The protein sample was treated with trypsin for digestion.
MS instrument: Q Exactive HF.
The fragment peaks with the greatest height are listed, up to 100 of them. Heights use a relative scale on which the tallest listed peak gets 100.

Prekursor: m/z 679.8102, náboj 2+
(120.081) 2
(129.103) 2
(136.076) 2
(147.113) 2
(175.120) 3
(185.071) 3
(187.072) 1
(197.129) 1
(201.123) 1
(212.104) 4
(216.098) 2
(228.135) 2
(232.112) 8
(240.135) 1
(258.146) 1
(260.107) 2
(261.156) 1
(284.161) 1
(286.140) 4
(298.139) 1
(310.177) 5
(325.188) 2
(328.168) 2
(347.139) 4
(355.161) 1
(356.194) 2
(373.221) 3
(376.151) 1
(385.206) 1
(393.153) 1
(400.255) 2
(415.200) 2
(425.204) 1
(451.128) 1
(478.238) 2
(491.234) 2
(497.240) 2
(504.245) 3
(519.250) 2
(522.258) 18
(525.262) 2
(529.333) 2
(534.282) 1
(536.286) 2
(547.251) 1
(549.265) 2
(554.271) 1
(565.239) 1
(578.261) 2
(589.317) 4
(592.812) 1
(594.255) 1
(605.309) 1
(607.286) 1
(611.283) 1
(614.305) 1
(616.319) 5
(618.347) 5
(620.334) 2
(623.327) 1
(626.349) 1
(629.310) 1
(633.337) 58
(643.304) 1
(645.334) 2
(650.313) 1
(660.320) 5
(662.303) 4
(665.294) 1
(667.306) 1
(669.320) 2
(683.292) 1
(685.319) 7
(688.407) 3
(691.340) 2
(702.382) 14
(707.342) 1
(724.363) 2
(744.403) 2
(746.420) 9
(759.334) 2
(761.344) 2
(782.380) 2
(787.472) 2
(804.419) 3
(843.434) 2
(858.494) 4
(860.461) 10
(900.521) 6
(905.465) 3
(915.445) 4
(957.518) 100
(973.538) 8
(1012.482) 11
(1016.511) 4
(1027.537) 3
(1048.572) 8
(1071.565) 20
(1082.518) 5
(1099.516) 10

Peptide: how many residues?
Number of residues: 11.

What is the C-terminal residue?
K (lysine).

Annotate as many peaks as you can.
[(147.113, "y1 +K"), (310.177, "y2 +Y"), (425.204, "y3 +D"), (522.258, "y4 +P"), (685.319, "y5 +Y"), (1012.482, "y8 +PVM"), (1099.516, "y9 +S"), (260.107, "b2 +C(+57.02)V"), (347.139, "b3 +S"), (129.103, "y1-H2O"), (504.245, "y4-H2O"), (667.306, "y5-H2O"), (232.112, "a2"), (136.076, "immonium Y")]

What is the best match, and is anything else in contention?
* C(+57.02)VSPVMYPDYK (confident)

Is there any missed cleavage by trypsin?
No missed cleavages.